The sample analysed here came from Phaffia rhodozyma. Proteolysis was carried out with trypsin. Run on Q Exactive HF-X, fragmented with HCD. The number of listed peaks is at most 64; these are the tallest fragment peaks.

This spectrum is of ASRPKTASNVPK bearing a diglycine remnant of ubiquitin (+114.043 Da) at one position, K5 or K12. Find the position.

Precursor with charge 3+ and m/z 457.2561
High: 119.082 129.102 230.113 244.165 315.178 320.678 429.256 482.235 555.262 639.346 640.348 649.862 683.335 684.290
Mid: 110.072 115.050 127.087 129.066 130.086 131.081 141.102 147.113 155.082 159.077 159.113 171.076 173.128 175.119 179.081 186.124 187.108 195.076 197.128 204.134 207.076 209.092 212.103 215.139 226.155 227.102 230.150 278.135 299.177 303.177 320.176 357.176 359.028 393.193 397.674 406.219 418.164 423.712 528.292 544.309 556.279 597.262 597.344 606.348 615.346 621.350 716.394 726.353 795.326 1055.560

It is on K5, making the peptide ASRPK(gg)TASNVPK. The ions y2 at 244.165, y5 at 544.309 and y6 at 615.346 fit K5 and not K12.

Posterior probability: 99%
Fragment ions:
- 147.113: y1
- 244.165: y2
- 544.309: y5
- 615.346: y6
- 716.394: y7
- 528.292: y9^2
- 606.348: y10^2
- 649.862: y11^2
- 159.077: b2
- 315.178: b3
- 129.102: y1-H2O
- 130.086: y1-NH3
- 226.155: y2-H2O
- 131.081: a2
- 597.344: RPK(gg)T internal